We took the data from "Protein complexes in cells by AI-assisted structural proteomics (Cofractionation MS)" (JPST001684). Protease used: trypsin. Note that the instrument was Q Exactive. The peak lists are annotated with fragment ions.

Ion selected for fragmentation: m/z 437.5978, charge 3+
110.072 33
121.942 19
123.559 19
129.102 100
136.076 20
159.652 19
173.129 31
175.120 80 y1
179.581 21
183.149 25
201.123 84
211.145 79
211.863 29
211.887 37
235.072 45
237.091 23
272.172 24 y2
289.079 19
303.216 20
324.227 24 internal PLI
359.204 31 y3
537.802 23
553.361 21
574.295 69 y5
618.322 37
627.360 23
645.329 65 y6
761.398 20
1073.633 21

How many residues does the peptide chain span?
It contains 12 residues.

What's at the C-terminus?
R, arginine.

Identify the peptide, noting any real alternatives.
TKPLILASQSPR (secure)